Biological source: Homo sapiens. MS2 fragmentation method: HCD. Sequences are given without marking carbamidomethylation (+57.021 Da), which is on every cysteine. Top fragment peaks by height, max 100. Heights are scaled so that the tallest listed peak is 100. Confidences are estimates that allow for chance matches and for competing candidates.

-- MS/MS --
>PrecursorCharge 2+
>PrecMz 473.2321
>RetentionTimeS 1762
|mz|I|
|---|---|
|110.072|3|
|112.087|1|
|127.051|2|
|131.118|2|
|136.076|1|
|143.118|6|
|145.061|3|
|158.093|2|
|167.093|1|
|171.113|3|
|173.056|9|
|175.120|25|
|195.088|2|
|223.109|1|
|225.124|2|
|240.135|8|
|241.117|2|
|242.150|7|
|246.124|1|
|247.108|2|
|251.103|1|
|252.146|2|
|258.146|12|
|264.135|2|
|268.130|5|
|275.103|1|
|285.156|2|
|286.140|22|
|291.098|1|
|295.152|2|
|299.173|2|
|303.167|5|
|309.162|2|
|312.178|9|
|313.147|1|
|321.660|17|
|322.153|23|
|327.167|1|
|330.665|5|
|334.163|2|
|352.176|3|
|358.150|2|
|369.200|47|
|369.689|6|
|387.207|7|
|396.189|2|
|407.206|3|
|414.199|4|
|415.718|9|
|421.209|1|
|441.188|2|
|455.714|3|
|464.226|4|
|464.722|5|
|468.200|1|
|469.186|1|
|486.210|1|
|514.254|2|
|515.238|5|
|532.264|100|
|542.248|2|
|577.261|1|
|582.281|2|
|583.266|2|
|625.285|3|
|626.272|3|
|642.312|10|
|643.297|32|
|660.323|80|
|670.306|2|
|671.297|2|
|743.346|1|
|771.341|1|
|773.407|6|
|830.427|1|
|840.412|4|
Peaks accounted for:
mz,ion
532.264,y4
660.323,y5
369.200,y3
643.297,y5-NH3
175.120,y1
322.153,y5-NH3^2
286.140,b3
258.146,a3
415.718,y7^2
312.178,y2
173.056,b2
242.150,int LQ
387.207,y6^2
143.118,int GL-CO
773.407,y6
464.722,precursor-NH3^2
515.238,y4-NH3
330.665,y5^2
268.130,b3-H2O
464.226,precursor-H2O^2
414.199,b4
145.061,a2
110.072,Imm-H
171.113,int GL
352.176,y3-NH3
407.206,y7-NH3^2
295.152,y2-NH3
195.088,int GH
158.093,y1-NH3
514.254,y4-H2O
299.173,int GLQ
396.189,b4-H2O
358.150,int YGH
486.210,int QYGH
136.076,Imm-Y
771.341,b7
743.346,a7
577.261,b5
167.093,int GH-CO
112.087,Imm-R-NH3
830.427,y7
Match: DGLQYGHR
Posterior probability: 99%
Modifications: none
Calculated mass: 944.4464 Da
Mass error: +3.4 ppm
From protein: Glutamyl-tRNA(Gln) amidotransferase subunit A, mitochondrial (QRSL1, Q9H0R6)
Position in protein: 343-350
Organism: Homo sapiens